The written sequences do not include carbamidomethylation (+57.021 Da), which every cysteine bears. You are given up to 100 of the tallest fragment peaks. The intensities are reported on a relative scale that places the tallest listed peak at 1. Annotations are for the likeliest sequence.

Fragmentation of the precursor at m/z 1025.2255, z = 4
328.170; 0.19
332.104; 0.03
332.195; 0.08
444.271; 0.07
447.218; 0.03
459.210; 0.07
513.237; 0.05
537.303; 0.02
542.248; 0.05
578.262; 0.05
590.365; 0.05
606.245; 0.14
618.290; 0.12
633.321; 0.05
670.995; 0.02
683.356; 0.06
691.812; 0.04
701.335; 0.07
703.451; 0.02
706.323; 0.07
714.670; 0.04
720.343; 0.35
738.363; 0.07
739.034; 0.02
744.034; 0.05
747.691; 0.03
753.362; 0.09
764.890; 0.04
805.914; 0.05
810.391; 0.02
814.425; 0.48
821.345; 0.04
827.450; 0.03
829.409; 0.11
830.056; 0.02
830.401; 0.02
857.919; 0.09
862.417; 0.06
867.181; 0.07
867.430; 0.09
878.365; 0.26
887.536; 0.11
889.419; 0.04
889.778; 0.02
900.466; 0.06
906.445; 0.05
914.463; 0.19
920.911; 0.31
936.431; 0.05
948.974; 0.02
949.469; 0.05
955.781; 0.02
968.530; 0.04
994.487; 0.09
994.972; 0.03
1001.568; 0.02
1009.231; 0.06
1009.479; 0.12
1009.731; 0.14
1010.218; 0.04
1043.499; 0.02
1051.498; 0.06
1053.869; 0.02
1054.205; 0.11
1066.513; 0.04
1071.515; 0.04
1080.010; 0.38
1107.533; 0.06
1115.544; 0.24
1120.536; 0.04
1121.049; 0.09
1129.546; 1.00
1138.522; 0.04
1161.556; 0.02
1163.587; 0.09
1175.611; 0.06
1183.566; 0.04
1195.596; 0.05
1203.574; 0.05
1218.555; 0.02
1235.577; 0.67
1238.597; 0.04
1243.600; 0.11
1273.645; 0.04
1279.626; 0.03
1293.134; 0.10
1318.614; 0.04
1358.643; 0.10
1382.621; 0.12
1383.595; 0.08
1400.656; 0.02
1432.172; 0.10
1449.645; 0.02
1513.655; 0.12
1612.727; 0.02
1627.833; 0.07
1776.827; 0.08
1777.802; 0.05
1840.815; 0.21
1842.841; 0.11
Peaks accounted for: 332.195 y3, 447.218 y4, 578.262 y5, 706.323 y6, 821.345 y7, 878.365 y8, 1138.522 y10, 1235.577 y11, 618.290 y11++, 1382.621 y12, 691.812 y12++, 1513.655 y13, 1612.727 y14, 1840.815 y16, 920.911 y16++, 827.450 b7, 1195.596 b11, 683.356 b13++, 764.890 b14++, 829.409 b15++, 857.919 b16++, 914.463 b17++, 994.487 b18++, 1051.498 b19++, 701.335 b19+++, 1080.010 b20++, 720.343 b20+++, 1129.546 b21++, 753.362 b21+++, 1243.600 b23++, 1293.134 b24++, 862.417 b24+++, 1358.643 b25++, 1432.172 b26++, 1218.555 y11-NH3, 1318.614 y12-CH4SO, 1449.645 y13-CH4SO, 1776.827 y16-CH4SO, 1120.536 b21-H2O++, 1009.231 precursor-CH4SO++++, 328.170 internal VPM, 332.104 internal CNG, 459.210 internal PMVM, 606.245 internal PMVMM[Oxidation], 1009.479 precursor-CH4SO++++ 13C, 1009.731 precursor-CH4SO++++ 13C2
Match: TRAFITHSGSHGIYEGICNGVPMVMM[Oxidation]PLFGDQMDNAK, confident, 98%
PTMs: oxidation on M26
Elemental formula: C176H273N49O54S5
Calculated monoisotopic mass: 4096.8726 Da
Mass error: +0.1 ppm
Explained intensity: 66%
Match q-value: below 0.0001
Measured neutral mass: 4096.873 Da
Order taken from the database: T1-H7, S8-H11, G12-I13, P22-M23, L28-F29, N35-K37

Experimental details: Organism: Mus musculus. Recorded for this sample: material: primary hepatocytes; genotype: liver-specific Cluh knockout. The peptides result from digestion with trypsin. Mass spectrometer: Q Exactive. Fragmentation method: HCD.